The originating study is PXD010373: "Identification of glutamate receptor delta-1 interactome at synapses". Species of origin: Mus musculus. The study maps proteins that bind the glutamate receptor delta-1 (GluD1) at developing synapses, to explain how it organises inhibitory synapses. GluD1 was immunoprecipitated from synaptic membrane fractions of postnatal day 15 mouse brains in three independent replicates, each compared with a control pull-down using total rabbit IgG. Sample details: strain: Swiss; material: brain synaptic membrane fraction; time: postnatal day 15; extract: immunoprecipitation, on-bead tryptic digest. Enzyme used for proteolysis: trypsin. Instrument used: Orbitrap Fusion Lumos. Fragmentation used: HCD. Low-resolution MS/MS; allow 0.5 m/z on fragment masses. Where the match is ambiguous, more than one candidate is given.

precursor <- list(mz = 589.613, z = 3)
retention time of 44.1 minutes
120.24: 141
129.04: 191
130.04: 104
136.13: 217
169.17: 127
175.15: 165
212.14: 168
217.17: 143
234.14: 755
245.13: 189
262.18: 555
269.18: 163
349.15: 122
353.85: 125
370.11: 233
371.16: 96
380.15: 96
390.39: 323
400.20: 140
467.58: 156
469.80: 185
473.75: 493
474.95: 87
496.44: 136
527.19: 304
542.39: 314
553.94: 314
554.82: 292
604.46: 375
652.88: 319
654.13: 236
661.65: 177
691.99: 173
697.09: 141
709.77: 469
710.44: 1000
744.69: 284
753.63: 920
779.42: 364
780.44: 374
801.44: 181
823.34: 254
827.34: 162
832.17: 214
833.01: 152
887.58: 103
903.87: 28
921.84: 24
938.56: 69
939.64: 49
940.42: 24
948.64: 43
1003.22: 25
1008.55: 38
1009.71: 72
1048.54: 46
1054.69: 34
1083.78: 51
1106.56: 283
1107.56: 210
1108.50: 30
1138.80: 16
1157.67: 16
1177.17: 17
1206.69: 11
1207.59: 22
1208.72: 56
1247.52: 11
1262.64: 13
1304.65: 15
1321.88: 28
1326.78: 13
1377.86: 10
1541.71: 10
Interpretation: NFSPNTPAHFSFASSR [0.99]
Monoisotopic mass: 1765.8172 Da | Intensity explained: 48% | Protein: Microtubule-associated serine/threonine-protein kinase 1 (Mast1, Q9R1L5) | Location: 67-82 | Taxon: Mus musculus
Explained peaks: 120.24: Imm-F, 175.15: y1, 234.14: a2, 245.13: b2-NH3 or y2-NH3, 262.18: y2 or b2, 349.15: y3 or b3, 469.80: y8^2, 473.75: y13^3, 496.44: y9-H2O^2, 542.39: b5-H2O, 553.94: y10^2, 604.46: y11^2, 661.65: y12^2, 709.77: y13^2 or b13^2, 753.63: y14^2 or b14^2, 801.44: y7, 827.34: y15^2, 938.56: y8, 939.64: y8+i, 948.64: b9-H2O, 1009.71: y9, 1106.56: y10, 1107.56: y10+i, 1207.59: y11, 1321.88: y12